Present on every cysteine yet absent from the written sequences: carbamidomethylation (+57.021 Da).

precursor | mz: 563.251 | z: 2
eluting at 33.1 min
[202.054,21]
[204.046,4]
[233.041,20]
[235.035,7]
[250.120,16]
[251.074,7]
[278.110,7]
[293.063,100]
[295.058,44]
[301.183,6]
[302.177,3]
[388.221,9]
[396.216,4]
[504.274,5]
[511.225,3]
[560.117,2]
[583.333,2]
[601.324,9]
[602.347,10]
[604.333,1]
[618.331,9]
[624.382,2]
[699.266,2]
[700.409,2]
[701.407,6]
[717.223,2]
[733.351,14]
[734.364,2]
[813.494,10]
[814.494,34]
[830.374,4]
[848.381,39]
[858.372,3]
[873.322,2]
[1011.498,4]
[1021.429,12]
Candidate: NYDDNESLR
Estimated confidence: confident, 99%
Also possible: none found
Chemical formula: C45H68N14O20; Calculated monoisotopic mass: 1124.4734 Da; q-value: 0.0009; Residues whose order the peaks leave open: N1-Y2, E6-R9
Explained peaks: 250.120 (a2), 278.110 (b2), 504.274 (y4), 618.331 (y5), 733.351 (y6), 830.374 (y7-H2O), 848.381 (y7)

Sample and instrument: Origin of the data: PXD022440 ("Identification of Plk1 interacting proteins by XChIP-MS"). Sampled organism(s): Xenopus laevis. Sample details: material: chromatin immunoprecipitate from sperm nuclei replicated in egg extract; extract: formaldehyde cross-linked chromatin immunoprecipitation, in-gel tryptic digest. Enzymatic digestion was performed using trypsin. MS instrument: TripleTOF 4600.